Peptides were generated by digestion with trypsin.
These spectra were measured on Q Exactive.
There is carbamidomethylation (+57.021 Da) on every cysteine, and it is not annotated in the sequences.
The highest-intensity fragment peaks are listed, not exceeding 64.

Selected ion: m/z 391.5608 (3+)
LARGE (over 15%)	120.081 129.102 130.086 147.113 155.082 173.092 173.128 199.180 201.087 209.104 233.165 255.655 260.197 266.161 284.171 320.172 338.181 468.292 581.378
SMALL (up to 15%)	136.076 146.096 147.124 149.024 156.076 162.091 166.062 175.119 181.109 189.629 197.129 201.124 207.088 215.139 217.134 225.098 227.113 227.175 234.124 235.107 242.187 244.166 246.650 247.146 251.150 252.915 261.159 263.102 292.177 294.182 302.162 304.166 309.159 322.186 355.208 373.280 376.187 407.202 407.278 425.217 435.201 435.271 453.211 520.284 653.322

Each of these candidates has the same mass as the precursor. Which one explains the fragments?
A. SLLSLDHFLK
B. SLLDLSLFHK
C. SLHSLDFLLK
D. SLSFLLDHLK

SLHSLDFLLK, listed as C.

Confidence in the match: 99%
Fragment annotation:
- 120.081: Imm-F
- 147.113: y1+
- 129.102: y1-H2O+
- 130.086: y1-NH3+
- 260.197: y2+
- 173.128: a2+
- 338.181: b3+
- 320.172: b3-H2O+
- 453.211: internal HSLD
- 653.322: b6+
- 373.280: y3+
- 425.217: b4+
- 407.202: b4-H2O+
- 242.187: y2-H2O+
- 520.284: b5-H2O+
- 376.187: internal LDF
- 201.124: b2+